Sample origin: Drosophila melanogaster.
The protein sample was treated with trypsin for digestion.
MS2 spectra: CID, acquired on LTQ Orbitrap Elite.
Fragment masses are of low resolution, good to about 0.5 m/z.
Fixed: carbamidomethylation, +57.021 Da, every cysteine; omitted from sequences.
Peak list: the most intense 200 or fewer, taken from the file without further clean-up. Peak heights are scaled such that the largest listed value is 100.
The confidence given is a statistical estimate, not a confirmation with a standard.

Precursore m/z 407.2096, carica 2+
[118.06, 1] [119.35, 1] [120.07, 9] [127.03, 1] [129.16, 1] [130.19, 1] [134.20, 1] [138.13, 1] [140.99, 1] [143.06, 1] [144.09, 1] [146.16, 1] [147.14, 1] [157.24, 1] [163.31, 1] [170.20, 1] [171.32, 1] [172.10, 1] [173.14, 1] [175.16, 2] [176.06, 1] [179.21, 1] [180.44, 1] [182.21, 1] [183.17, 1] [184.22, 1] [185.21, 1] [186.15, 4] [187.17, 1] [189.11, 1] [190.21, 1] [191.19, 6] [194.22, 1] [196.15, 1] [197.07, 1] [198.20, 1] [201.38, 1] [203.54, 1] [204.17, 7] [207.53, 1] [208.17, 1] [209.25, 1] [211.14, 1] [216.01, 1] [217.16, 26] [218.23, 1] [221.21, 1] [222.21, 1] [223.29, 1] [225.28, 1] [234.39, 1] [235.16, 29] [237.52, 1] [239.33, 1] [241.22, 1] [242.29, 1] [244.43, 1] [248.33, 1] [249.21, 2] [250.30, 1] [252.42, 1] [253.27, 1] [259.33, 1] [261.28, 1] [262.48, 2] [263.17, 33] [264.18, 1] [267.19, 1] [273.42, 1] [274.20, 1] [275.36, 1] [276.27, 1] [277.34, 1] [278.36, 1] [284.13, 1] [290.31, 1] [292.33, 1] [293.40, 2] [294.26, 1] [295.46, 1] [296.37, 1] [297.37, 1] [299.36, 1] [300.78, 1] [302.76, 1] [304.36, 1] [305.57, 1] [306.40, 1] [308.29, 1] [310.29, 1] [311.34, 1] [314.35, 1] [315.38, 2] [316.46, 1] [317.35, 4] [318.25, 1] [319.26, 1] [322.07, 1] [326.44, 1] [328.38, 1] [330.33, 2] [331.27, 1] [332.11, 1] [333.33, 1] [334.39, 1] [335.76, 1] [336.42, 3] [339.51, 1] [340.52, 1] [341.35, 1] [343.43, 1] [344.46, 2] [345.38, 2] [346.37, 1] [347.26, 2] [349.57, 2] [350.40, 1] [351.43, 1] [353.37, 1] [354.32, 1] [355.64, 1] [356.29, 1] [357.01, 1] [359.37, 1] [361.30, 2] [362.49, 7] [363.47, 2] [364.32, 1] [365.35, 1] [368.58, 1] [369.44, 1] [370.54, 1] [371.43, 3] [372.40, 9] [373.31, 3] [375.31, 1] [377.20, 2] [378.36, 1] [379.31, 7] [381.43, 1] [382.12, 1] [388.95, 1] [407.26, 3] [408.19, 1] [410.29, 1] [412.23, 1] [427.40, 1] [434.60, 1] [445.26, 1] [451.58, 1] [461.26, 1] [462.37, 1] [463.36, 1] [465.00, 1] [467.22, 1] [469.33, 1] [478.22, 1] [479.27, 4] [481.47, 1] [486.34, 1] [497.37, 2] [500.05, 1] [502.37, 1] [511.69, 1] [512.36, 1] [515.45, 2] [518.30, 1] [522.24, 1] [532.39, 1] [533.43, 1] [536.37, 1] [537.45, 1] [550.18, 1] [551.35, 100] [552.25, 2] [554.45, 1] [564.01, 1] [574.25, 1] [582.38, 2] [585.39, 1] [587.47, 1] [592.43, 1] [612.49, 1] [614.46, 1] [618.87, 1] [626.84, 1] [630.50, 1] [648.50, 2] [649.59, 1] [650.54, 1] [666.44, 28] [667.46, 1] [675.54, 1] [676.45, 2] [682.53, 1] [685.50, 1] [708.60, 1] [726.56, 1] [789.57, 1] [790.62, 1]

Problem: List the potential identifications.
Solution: FDFSIGK
Chance of being right: 98%
Other candidates: none in contention

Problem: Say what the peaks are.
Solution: y2-H2O+ at 186.15, y2+ at 204.17, a2+ at 235.16, b2+ at 263.17, y3+ at 317.35, b4-H2O+ at 479.27, y5+ at 551.35, y5+ 13C at 552.25, a5+ at 582.38, y6-H2O+ at 648.50, y6+ at 666.44, y6+ 13C at 667.46